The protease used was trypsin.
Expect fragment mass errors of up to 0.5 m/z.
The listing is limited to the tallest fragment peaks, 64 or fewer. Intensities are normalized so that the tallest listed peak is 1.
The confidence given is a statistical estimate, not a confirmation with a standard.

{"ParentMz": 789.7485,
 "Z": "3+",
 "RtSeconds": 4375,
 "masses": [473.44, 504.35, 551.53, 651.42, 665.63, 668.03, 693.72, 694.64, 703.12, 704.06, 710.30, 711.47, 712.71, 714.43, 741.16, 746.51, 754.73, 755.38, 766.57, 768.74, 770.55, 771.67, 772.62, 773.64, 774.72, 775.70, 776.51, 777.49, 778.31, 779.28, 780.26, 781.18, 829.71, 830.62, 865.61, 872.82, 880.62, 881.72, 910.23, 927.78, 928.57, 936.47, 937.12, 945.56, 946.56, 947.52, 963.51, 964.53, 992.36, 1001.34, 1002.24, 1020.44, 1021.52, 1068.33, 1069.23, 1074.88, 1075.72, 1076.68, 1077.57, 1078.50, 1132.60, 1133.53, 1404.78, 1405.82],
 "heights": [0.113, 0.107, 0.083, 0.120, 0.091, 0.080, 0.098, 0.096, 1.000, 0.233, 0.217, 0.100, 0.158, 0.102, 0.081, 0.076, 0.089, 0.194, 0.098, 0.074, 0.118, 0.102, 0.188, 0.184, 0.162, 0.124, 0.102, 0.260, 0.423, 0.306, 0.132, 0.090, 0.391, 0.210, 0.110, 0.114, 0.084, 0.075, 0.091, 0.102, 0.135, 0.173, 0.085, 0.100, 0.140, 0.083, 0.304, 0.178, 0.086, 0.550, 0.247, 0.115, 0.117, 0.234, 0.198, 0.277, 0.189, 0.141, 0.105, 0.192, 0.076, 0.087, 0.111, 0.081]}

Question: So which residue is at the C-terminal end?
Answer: Residue: serine (S).

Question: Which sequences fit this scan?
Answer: LTYEVTEIALDRPGVTLEFNS
Match probability: 90%

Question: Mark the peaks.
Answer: 710.30 is y_6; 963.51 is y_9; 766.57 is y_14 2+; 1020.44 is b_9; 1133.53 is b_10; 1404.78 is b_12; 703.12 is b_12 2+; 829.71 is b_15 2+; 936.47 is b_17 2+; 1001.34 is b_18 2+; 1074.88 is b_19 2+; 945.56 is y_9-H2O; 711.47 is y_6 isotope; 964.53 is y_9 isotope; 1405.82 is b_12 isotope

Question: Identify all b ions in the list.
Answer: b9, b10, b12, b15, b17, b18 and b19.